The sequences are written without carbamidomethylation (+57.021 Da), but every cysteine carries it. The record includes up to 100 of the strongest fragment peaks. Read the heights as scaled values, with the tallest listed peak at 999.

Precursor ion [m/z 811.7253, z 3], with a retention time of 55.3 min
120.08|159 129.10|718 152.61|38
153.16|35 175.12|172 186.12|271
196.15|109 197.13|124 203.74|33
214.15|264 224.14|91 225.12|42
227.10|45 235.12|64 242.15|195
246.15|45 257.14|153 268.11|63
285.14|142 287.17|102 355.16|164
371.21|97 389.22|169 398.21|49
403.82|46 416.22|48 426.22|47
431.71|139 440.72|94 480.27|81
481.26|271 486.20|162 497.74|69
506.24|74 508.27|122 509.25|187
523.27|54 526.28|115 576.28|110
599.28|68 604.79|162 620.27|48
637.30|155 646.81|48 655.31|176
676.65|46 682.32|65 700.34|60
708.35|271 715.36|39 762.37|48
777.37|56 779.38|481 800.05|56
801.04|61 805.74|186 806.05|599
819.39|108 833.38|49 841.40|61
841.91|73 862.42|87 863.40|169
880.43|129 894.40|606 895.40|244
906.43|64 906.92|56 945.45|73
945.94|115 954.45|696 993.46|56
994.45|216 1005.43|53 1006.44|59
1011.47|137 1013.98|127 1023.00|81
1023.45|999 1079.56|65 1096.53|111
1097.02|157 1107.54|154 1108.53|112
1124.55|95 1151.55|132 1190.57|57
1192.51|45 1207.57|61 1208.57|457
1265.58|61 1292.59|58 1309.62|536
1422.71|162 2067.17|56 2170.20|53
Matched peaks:
- y9, 1023.45
- y8, 894.40
- p-NH3+++, 806.05
- y12, 1309.62
- y7, 779.38
- y11, 1208.57
- y6, 708.35
- internal GK, 186.12
- internal QL-CO, 214.15
- b8-NH3, 994.45
- internal QL, 242.15
- p-H2O+++, 805.74
- y12++, 655.31
- y1, 175.12
- b15++, 863.40
- internal PEQ, 355.16
- y11++, 604.79
- y13, 1422.71
- immonium F, 120.08
- y5, 637.30
- b9-NH3, 1107.54
- internal FH-CO, 257.14
- internal FH, 285.14
- b8, 1011.47
- y10, 1151.55
- y10++, 576.28
- b14-NH3++, 819.39
- internal TGK, 287.17
- b9, 1124.55
- b8++, 506.24
- b8-NH3++, 497.74
- internal HP, 235.12
- b11-NH3, 1265.58
- b10-H2O, 1207.57
- y9-NH3, 1006.44
- y12-NH3, 1292.59
- y11-H2O, 1190.57
- b8-H2O, 993.46
- y4, 523.27
- y9-H2O, 1005.43
- internal TGKE, 416.22
- y7-NH3, 762.37
- y5-NH3, 620.27
- y2, 246.15
- internal PE, 227.10
Call: QMFHPEQLITGKEDAANNYAR
Chance of being right: 0.99
Elemental formula: C105H161N31O34S
Precursor mass error: -0.1 ppm
Bond coverage: 12 of 20
Neutral mass: 2432.154 Da
Residues whose order the peaks leave open: Q1-L8, N18-Y19

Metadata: Proteins were subjected to digestion with trypsin. Note that the instrument was Q Exactive HF.